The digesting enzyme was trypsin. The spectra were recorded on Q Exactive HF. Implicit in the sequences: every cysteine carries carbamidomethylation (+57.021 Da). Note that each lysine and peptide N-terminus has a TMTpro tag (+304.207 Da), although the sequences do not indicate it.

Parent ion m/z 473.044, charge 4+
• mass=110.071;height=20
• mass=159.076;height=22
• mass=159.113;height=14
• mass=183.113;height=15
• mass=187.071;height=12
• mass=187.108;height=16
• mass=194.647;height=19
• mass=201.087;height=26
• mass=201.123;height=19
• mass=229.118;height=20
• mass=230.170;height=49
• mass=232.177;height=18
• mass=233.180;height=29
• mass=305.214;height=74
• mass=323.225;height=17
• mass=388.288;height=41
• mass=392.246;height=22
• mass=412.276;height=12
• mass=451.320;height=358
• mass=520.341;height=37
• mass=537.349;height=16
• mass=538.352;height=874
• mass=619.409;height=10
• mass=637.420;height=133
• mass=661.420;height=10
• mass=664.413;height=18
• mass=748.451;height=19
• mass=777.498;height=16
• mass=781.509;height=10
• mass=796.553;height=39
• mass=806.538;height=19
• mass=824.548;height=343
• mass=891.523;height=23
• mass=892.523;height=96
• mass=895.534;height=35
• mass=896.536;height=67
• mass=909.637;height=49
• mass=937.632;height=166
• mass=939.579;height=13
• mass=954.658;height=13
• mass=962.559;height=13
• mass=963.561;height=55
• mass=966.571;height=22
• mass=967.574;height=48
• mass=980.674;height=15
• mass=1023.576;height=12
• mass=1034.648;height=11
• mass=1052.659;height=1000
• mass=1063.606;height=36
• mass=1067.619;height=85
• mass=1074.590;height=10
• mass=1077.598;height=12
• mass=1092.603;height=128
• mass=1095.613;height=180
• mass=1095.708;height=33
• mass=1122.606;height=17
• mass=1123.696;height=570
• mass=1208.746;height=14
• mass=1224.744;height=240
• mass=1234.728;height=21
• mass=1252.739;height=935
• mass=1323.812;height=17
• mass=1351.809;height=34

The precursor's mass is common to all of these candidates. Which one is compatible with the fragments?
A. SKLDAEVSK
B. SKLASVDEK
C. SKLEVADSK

A
Count the b and y ions that match: 10 for A, 5 for B and 6 for C.

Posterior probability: 0.99
Fragment ions: 159.076: DA-CO internal, 159.113: VS-CO internal, 187.071: DA internal, 187.108: VS internal, 201.087: AE internal, 201.123: LD-CO internal, 229.118: LD internal, 305.214: whole tag, 392.246: b1, 451.320: y1, 520.341: y2-H2O, 538.352: y2, 619.409: y3-H2O, 637.420: y3, 661.420: KLD internal, 748.451: y4-H2O, 796.553: a2, 806.538: b2-H2O, 824.548: b2, 909.637: a3, 937.632: b3, 1034.648: b4-H2O, 1052.659: b4, 1095.708: a5, 1123.696: b5, 1224.744: a6, 1234.728: b6-H2O, 1252.739: b6, 1323.812: a7, 1351.809: b7